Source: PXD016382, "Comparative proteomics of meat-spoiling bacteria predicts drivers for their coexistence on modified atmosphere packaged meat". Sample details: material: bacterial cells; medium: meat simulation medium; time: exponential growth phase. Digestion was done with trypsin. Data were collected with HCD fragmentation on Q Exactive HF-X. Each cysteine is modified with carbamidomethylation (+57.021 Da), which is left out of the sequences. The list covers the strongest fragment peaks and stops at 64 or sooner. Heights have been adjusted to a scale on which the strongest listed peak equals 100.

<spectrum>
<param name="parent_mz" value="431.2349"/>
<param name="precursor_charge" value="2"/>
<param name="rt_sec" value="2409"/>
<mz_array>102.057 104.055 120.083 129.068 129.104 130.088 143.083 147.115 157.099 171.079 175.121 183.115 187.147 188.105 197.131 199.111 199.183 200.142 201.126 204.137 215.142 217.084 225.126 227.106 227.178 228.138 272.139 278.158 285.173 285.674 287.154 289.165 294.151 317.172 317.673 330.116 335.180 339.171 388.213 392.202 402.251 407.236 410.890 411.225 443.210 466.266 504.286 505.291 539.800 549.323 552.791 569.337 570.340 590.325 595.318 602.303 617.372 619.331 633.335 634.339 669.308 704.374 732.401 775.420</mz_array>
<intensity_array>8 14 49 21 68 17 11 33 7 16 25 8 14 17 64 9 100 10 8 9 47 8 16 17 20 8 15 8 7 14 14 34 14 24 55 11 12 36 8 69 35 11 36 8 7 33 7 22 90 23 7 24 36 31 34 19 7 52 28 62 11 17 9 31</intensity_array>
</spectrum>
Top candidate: EINLGGMK, 99%
Mods: none | Calculated mass: 860.4426 Da | Share of listed intensity explained: 27% | Protein's organism: Carnobacterium maltaromaticum | Neutral mass: 860.455 Da
Fragment assignments:
a1: 102.057
imm(M): 104.055
y1-H2O: 129.104
y1-NH3: 130.088
y1: 147.115
a2: 215.142
b2-H2O: 225.126
int(LGG): 228.138
y2: 278.158
y3: 335.180
b3-H2O: 339.171
y4: 392.202
y5: 505.291
y6-NH3: 602.303
y6: 619.331